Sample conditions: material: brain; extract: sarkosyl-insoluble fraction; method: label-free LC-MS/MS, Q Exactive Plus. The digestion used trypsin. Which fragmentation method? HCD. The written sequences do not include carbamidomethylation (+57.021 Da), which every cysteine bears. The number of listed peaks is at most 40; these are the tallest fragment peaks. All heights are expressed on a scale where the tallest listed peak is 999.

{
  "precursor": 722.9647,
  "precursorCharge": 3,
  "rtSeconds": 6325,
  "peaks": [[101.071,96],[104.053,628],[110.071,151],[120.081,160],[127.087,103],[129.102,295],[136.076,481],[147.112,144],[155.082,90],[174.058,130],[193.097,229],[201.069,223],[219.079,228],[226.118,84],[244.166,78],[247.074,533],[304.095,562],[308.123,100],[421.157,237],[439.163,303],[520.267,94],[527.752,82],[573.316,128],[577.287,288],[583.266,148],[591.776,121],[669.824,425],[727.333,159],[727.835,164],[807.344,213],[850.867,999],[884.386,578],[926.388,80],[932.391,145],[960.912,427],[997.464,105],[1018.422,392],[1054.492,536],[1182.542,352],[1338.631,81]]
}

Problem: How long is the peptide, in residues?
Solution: Residues: 19.

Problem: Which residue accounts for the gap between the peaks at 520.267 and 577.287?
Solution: Measured gap 57.020 versus residue mass 57.021: a match to glycine (G).

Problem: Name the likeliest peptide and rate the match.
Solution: MDGYSCDGVQGICFGGRCK
Reliability: 0.99

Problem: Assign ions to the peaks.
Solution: [(850.867, "y15^2"), (104.053, "Imm-M"), (884.386, "y7"), (304.095, "b3"), (1054.492, "y9"), (247.074, "b2"), (136.076, "Imm-Y"), (960.912, "y17^2"), (669.824, "y12^2"), (1018.422, "y18^2"), (1182.542, "y10"), (129.102, "y1-H2O"), (577.287, "y5"), (219.079, "a2"), (807.344, "y14^2"), (727.835, "y13^2 isotope"), (120.081, "Imm-F"), (727.333, "y13^2"), (583.266, "y10-NH3^2"), (932.391, "y16^2"), (147.112, "y1"), (591.776, "y10^2"), (997.464, "y8"), (308.123, "internal-GYS"), (101.071, "Imm-Q"), (520.267, "y4"), (527.752, "y9^2"), (1338.631, "y12")]

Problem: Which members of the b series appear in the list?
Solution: b2 and b3.